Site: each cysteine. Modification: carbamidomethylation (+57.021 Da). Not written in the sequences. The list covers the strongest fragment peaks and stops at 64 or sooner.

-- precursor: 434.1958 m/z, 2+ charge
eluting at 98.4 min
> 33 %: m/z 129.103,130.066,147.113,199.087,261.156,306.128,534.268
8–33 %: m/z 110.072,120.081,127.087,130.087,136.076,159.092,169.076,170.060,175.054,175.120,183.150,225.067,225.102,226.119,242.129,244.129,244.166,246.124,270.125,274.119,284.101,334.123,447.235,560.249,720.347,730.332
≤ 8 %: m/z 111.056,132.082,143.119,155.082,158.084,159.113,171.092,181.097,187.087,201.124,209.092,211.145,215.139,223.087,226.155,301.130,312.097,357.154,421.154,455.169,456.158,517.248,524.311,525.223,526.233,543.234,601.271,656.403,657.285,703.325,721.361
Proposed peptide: M(ox)WSWNK [confident]
Mods: oxidation on M1 | Calculated mass: 866.3745 Da | Organism: Homo sapiens | Precursor neutral mass: 866.377 Da | Residues the ladder does not order: none
Ions assigned: 129.103 y1-H2O, 534.268 y4, 261.156 y2, 306.128 a2, 147.113 y1, 130.087 y1-NH3, 159.092 imm W, 334.123 b2, 720.347 y5, 447.235 y3, 244.129 y2-NH3, 270.125 b2-CH4SO, 421.154 b3, 357.154 b3-CH4SO, 703.325 y5-NH3, 543.234 b4-CH4SO

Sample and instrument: This sample is of Homo sapiens origin. Sample conditions: strain: HEK293T; material: cells; method: Q Exactive, data-dependent MS/MS. The protein sample was treated with trypsin for digestion. Fragmentation was done with HCD.